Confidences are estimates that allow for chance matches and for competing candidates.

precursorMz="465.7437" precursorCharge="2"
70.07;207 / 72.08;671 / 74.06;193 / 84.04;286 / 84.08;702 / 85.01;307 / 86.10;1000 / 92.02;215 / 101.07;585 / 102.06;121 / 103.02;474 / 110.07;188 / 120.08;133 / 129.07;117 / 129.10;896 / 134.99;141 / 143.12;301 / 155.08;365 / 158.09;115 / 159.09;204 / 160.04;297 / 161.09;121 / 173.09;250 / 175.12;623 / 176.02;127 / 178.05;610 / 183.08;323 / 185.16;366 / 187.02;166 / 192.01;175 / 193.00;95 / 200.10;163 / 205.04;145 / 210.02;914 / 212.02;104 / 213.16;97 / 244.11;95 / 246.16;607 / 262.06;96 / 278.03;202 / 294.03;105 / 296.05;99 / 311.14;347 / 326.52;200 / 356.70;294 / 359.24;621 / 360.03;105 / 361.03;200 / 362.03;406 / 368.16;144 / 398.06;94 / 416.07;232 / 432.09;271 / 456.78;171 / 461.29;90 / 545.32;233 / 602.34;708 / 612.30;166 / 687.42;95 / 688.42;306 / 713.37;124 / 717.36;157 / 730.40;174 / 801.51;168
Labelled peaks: immonium E-H2O = 84.04; immonium L/I = 86.10; immonium Q = 101.07; a1 = 102.06; y1-NH3 = 158.09; immonium W = 159.09; a2 = 173.09; y1 = 175.12; b2-H2O = 183.08; y2 = 246.16; b3-H2O = 311.14; y3 = 359.24; b4-H2O = 368.16; y4 = 545.32; y5 = 602.34; y6-NH3 = 713.37; y6 = 730.40
Proposed sequence: EAQGWIAR [0.99]
PTMs: none | Monoisotopic mass: 929.4719 Da | Error: +1.0 ppm | Explained intensity: 35% | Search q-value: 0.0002 | Observed mass: 929.473 Da | Order taken from the database: E1-A2

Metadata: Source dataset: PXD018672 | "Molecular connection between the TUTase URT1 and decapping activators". The material is from Arabidopsis thaliana. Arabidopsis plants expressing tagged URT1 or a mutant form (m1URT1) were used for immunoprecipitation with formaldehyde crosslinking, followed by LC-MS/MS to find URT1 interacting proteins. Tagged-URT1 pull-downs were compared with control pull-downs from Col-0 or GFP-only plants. Digestion enzyme: trypsin.